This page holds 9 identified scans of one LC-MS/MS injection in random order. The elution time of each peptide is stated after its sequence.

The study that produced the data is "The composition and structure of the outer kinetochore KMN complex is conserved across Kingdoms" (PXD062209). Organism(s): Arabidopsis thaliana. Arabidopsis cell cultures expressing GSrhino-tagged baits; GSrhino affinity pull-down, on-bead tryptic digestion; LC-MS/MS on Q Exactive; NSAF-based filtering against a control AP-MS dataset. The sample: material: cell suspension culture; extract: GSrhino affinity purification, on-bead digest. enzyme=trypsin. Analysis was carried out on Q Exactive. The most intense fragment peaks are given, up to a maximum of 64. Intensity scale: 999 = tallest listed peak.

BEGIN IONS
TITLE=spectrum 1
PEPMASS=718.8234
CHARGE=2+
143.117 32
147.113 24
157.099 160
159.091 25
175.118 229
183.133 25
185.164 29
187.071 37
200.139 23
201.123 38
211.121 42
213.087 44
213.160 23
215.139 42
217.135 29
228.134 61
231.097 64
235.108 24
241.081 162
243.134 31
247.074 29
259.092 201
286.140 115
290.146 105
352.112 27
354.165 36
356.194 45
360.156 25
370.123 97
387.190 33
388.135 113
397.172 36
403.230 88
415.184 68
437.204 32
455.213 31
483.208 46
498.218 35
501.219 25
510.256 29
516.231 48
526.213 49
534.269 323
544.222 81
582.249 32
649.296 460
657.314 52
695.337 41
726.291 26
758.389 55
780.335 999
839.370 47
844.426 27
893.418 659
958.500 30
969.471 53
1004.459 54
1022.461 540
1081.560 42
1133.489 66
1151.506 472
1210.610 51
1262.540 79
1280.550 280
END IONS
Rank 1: GVEEEIMDMIDR, probability 0.99
Peak assignments: 780.335 = y6+ | 893.418 = y7+ | 1022.461 = y8+ | 1151.506 = y9+ | 649.296 = y5+ | 534.269 = y4+ | 1280.550 = y10+ | 175.118 = y1+ | 259.092 = internal-EE | 241.081 = internal-EE-H2O | 157.099 = b2+ | 286.140 = b3+ | 388.135 = internal-EEE | 290.146 = y2+ | 370.123 = internal-EEE-H2O | 403.230 = y3+ | 544.222 = b5+ | 1262.540 = b11+ | 415.184 = b4+ | 1133.489 = y9-H2O+ | 231.097 = internal-EE-CO | 1004.459 = y8-H2O+ | 657.314 = b6+ | 526.213 = b5-H2O+ | 516.231 = a5+ | 215.139 = internal-EI-CO | 397.172 = b4-H2O+ | 387.190 = a4+ | 243.134 = internal-EI | 247.074 = internal-MD | 501.219 = internal-EEEI | 360.156 = internal-IMD
RT: 45.6 min

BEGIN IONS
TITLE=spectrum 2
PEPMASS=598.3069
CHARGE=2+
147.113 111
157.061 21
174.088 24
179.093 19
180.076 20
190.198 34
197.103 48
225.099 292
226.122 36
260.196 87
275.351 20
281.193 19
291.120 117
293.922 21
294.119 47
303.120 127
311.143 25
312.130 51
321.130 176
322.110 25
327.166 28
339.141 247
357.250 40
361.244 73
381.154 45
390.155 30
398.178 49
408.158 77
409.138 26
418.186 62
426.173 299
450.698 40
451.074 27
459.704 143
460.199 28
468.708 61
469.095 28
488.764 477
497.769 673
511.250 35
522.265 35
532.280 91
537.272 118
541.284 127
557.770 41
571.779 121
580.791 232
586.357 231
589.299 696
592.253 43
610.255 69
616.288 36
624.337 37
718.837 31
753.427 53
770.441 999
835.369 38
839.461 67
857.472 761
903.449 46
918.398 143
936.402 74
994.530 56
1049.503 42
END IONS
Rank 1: NSHSPSPQTIK, probability 0.99
Peak assignments: 770.441 = y7+ | 857.472 = y8+ | 589.299 = precursor-H2O++ | 497.769 = y9++ | 488.764 = y9-H2O++ | 426.173 = b4+ | 225.099 = internal-SH | 339.141 = b3+ | 586.357 = y5+ | 321.130 = b3-H2O+ | 459.704 = b9-H2O++ | 918.398 = b9-H2O+ | 541.284 = y10++ | 147.113 = y1+ | 532.280 = y10-H2O++ | 260.196 = y2+ | 408.158 = b4-H2O+ | 361.244 = y3+ | 610.255 = b6+ | 839.461 = y8-H2O+ | 418.186 = b8++ | 468.708 = b9++ | 994.530 = y9+ | 312.130 = internal-SHS | 398.178 = a4+ | 197.103 = internal-SH-CO | 294.119 = internal-SHS-H2O | 592.253 = b6-H2O+ | 1049.503 = b10+ | 835.369 = b8+ | 624.337 = internal-PSPQTI | 511.250 = internal-PSPQT | 460.199 = b9-NH3++ | 327.166 = internal-PQT | 322.110 = b3-NH3+ | 311.143 = a3+ | 174.088 = a2+
RT: 12.8 min

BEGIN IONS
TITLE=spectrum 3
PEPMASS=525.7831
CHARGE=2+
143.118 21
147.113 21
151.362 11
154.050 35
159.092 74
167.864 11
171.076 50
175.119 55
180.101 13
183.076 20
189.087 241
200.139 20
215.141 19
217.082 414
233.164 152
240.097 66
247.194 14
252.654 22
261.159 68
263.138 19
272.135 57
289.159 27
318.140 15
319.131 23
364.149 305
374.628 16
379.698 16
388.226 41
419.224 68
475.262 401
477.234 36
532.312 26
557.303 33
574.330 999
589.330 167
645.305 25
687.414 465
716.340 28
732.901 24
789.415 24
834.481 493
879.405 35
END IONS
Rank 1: SEFIVSVNR, probability 0.99
Peak assignments: 574.330 = y5+ | 834.481 = y7+ | 687.414 = y6+ | 217.082 = b2+ | 475.262 = y4+ | 364.149 = b3+ | 189.087 = a2+ | 233.164 = internal-FI-CO | 261.159 = internal-FI | 272.135 = y2-NH3+ | 175.119 = y1+ | 388.226 = y3+ | 477.234 = b4+ | 557.303 = y5-NH3+ | 289.159 = y2+
RT: 32.4 min

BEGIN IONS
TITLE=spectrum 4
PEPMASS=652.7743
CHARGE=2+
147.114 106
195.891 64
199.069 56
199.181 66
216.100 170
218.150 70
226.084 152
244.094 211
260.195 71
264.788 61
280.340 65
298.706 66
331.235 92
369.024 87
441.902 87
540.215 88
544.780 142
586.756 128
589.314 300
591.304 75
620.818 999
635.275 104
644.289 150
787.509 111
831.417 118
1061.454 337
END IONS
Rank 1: NEDDTDM[+15.9949]HLAK, probability 0.98
Peak assignments: 1061.454 = y9+ | 244.094 = b2+ | 216.100 = a2+ | 226.084 = b2-H2O+ | 586.756 = y10-H2O++ | 147.114 = y1+ | 331.235 = y3+ | 218.150 = y2+
RT: 12.5 min

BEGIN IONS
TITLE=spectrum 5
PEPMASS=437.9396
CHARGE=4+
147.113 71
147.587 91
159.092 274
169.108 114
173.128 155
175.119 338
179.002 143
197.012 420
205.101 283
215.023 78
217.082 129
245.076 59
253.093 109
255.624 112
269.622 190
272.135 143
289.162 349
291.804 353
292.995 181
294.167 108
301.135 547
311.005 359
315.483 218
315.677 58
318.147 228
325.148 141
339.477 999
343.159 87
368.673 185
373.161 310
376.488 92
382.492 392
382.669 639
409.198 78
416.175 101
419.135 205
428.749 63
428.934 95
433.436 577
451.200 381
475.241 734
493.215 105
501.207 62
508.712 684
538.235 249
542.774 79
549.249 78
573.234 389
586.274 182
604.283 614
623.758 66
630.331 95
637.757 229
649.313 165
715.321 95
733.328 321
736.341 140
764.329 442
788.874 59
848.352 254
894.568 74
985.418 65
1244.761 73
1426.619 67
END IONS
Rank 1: HRDEPEHDEEWNR, probability 0.99
Peak assignments: 339.477 = b8+++ | 475.241 = y3+ | 508.712 = b8++ | 382.669 = b6++ | 604.283 = y4+ | 433.436 = precursor-H2O++++ | 301.135 = b7+++ | 764.329 = b6+ | 382.492 = b9+++ | 573.234 = b9++ | 451.200 = b7++ | 289.162 = y2+ | 175.119 = y1+ | 733.328 = y5+ | 205.101 = b3++ | 159.092 = imm. W | 848.352 = y6+ | 538.235 = b4+ | 637.757 = b10++ | 318.147 = b5++ | 269.622 = b4++ | 586.274 = y4-H2O+ | 272.135 = y2-NH3+ | 736.341 = a6+ | 217.082 = internal-DE-CO | 253.093 = internal-HD | 294.167 = b2+ | 715.321 = y5-H2O+ | 147.587 = b2++ | 409.198 = b3+ | 985.418 = y7+ | 245.076 = internal-DE
RT: 14.1 min

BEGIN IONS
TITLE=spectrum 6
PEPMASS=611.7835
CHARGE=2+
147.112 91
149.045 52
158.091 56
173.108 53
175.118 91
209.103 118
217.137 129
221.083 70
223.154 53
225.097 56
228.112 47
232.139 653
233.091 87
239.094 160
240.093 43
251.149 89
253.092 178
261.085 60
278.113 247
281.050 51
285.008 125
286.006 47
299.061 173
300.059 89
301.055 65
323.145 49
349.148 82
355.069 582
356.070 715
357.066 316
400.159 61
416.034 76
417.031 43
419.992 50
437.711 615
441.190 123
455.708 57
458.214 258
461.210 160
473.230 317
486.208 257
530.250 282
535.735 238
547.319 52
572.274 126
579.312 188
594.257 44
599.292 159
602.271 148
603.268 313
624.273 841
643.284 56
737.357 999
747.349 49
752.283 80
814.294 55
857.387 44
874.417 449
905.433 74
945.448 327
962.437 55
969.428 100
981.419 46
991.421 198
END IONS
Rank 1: YNAHLYNDGR, probability 0.99
Peak assignments: 737.357 = y6+ | 624.273 = y5+ | 232.139 = y2+ | 437.711 = y7++ | 874.417 = y7+ | 945.448 = y8+ | 473.230 = y8++ | 603.268 = precursor-NH3++ | 530.250 = y9++ | 458.214 = a4+ | 486.208 = b4+ | 278.113 = b2+ | 991.421 = b8+ | 461.210 = y4+ | 599.292 = b5+ | 209.103 = internal-AH | 175.118 = y1+ | 251.149 = internal-HL | 349.148 = b3+ | 261.085 = b2-NH3+ | 158.091 = y1-NH3+ | 223.154 = internal-HL-CO | 323.145 = internal-NAH | 857.387 = y7-NH3+
RT: 17.0 min

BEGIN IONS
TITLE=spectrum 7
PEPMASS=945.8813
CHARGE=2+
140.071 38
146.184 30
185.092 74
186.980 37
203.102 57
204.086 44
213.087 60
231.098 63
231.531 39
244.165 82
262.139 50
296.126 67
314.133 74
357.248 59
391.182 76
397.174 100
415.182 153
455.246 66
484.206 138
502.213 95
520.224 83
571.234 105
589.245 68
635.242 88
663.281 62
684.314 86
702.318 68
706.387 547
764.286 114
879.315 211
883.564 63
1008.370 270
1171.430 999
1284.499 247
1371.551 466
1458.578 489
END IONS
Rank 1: ETTTSSIYEDEDEEDK, probability 0.99
Peak assignments: 1171.430 = y9+ | 1458.578 = y12+ | 1371.551 = b12+ | 1008.370 = y8+ | 1284.499 = y10+ | 879.315 = y7+ | 415.182 = b4-H2O+ | 764.286 = y6+ | 502.213 = b5-H2O+ | 635.242 = y5+ | 520.224 = b5+ | 391.182 = y3+ | 314.133 = b3-H2O+ | 702.318 = b7-H2O+ | 589.245 = b6-H2O+ | 231.098 = b2+ | 213.087 = b2-H2O+ | 203.102 = a2+ | 262.139 = y2+
RT: 21.0 min

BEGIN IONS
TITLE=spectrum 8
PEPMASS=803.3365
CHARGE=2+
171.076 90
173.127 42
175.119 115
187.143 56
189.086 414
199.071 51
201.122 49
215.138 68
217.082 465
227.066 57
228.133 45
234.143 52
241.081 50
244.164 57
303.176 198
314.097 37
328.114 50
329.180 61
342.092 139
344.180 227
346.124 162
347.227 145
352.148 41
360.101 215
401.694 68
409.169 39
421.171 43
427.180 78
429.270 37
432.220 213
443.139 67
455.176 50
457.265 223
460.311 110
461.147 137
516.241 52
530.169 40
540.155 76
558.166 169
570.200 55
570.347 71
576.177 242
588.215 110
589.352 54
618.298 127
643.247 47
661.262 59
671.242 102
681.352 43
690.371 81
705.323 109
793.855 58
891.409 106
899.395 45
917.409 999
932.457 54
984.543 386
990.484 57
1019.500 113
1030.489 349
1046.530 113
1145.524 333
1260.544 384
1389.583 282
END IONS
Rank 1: SEEDDLDPSWEQR, probability 0.99
Peak assignments: 917.409 = y7+ | 217.082 = b2+ | 189.086 = a2+ | 1260.544 = y10+ | 1030.489 = y8+ | 1145.524 = y9+ | 1389.583 = y11+ | 576.177 = b5+ | 360.101 = internal-EDD | 432.220 = y3+ | 303.176 = y2+ | 558.166 = b5-H2O+ | 346.124 = b3+ | 342.092 = internal-EDD-H2O | 461.147 = b4+ | 618.298 = y4+ | 175.119 = y1+ | 705.323 = y5+ | 671.242 = b6-H2O+ | 401.694 = y6++ | 443.139 = b4-H2O+ | 199.071 = b2-H2O+ | 328.114 = b3-H2O+ | 899.395 = y7-H2O+
RT: 30.3 min

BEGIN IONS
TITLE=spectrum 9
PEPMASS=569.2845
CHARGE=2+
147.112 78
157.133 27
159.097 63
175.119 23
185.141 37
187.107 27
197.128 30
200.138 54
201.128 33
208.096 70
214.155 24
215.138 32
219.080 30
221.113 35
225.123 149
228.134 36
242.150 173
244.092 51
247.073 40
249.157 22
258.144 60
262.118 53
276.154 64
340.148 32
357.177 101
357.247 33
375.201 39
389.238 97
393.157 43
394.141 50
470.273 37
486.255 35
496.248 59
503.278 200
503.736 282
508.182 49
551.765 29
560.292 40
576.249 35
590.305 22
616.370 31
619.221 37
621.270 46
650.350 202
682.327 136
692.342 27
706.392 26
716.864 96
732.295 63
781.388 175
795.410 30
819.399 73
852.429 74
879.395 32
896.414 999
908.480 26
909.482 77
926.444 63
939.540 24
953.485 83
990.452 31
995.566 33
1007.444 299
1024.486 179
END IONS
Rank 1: LQDMFNLEK, probability 0.99
Peak assignments: 896.414 = y7+ | 1007.444 = y8-NH3+ | 503.736 = y8-H2O++ | 650.350 = y5+ | 503.278 = y4+ | 781.388 = y6+ | 242.150 = b2+ | 225.123 = b2-NH3+ | 357.177 = b3+ | 389.238 = y3+ | 147.112 = y1+ | 276.154 = y2+ | 732.295 = b6-NH3+ | 258.144 = y2-H2O+ | 200.138 = internal-NL-CO | 262.118 = internal-FN | 244.092 = internal-QD | 394.141 = internal-DMF | 508.182 = internal-DMFN | 393.157 = internal-MFN | 247.073 = internal-DM | 375.201 = internal-FNL | 228.134 = internal-NL | 486.255 = y4-NH3+ | 879.395 = y7-NH3+ | 340.148 = b3-NH3+ | 219.080 = internal-DM-CO | 214.155 = a2+
RT: 36.5 min